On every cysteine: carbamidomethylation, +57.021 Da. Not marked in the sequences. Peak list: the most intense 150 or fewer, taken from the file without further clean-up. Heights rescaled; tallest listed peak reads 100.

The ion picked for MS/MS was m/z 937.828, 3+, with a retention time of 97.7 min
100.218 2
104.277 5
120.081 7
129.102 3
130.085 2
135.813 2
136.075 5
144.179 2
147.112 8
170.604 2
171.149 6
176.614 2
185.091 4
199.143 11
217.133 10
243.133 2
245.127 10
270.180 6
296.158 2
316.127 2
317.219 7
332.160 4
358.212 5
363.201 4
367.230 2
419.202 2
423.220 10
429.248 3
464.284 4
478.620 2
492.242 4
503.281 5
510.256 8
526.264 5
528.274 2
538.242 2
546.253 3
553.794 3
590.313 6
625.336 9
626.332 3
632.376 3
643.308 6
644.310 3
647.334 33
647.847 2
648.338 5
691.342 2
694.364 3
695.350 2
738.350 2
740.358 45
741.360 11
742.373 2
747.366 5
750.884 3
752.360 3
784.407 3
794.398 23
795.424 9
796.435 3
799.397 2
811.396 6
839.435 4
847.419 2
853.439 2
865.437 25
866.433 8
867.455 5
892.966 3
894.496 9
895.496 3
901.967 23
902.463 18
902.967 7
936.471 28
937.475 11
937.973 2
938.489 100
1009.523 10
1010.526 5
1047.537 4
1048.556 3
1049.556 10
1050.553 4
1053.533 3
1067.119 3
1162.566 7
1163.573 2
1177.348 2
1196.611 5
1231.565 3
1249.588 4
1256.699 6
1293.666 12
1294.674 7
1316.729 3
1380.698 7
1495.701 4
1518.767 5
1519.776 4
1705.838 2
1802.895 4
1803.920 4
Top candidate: VVAPPPAYVDPPLDSPFLAAFGSGEGLK (99%)
Modified residues: none
Theoretical neutral mass: 2810.4531 Da
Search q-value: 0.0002
From protein: RAP domain-containing protein (AXG93_2415s1150, A0A176VXB7)
Protein's organism: Marchantia polymorpha
Peak assignments: immonium F = 120.081, y(1)-H2O = 129.102, y(1)-NH3 = 130.085, immonium Y = 136.075, y(1) = 147.112, a(2) = 171.149, int. SP = 185.091, b(2) = 199.143, int. PF-CO = 217.133, int. PF = 245.127, b(3) = 270.180, y(3) = 317.219, int. PAY = 332.160, int. PFL = 358.212, int. APPP = 363.201, b(4) = 367.230, int. DPPL = 423.220, int. PFLA = 429.248, b(5) = 464.284, y(5) = 503.281, int. PPLDS = 510.256, int. PPPAY = 526.264, int. PPAYV = 528.274, int. PAYVD = 546.253, y(6) = 590.313, b(7) = 632.376, int. PPAYVD = 643.308, int. PPAYVD 13C = 644.310, y(7) = 647.334, y(7) 13C = 648.338, y(8) = 794.398, b(8) = 795.424, y(9)-H2O = 847.419, y(17)^2 = 853.439, y(9) = 865.437, y(9) 13C = 866.433, y(18)-H2O^2 = 892.966, b(9) = 894.496, b(9) 13C = 895.496, y(18)^2 = 901.967, y(18)^2 13C = 902.463, y(18)^2 13C2 = 902.967, b(10) = 1009.523, b(10) 13C = 1010.526, y(11) = 1049.556, y(11) 13C = 1050.553, y(12) = 1196.611, y(13) = 1293.666, y(13) 13C = 1294.674, b(13) = 1316.729, y(14) = 1380.698, b(15) = 1518.767, b(15) 13C = 1519.776, y(17) = 1705.838, y(18) = 1802.895

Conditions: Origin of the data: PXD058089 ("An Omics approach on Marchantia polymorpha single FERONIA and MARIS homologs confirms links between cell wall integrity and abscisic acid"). organism=Marchantia polymorpha. The study compares Marchantia polymorpha knock-down mutants of the FERONIA homolog (Mpfer-1) and the MARIS homolog (Mpmri-1) with wild-type Tak-1 and Tak-2 by transcriptomics and proteomics. It asks how these cell wall integrity components regulate defense and abscisic acid responses. The enzyme used for digestion was trypsin. Instrument: Q Exactive Plus; fragmentation: HCD.